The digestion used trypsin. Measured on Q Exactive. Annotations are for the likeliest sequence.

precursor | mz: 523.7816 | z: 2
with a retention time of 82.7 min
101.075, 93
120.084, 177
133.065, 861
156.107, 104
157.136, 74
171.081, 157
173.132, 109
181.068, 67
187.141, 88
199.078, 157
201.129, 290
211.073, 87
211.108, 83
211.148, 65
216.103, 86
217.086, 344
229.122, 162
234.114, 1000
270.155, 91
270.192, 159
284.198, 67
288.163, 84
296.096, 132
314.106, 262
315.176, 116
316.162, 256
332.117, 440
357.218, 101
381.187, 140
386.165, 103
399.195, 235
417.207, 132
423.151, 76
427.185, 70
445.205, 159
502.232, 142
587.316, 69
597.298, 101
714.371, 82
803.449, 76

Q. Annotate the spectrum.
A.
133.065	y1+ +N
234.114	y2+ +T
217.086	b2+ +ES
332.117	b3+ +D
445.205	b4+ +I
714.371	b7+ +LGV
216.103	y2-H2O+
315.176	y3-H2O+
316.162	y3-NH3+
199.078	b2-H2O+
314.106	b3-H2O+
427.185	b4-H2O+
597.298	b6-H2O+
417.207	a4+
173.132	internal-VT-CO
201.129	internal-VT
229.122	internal-DI
270.192	internal-LGV
357.218	internal-GVVT

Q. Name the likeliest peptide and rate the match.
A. ESDILGVVTN
Match confidence: 99%

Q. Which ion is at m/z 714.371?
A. m/z 714.371 represents b7+, namely the first 7 residues (ESDILGV), charge 1+.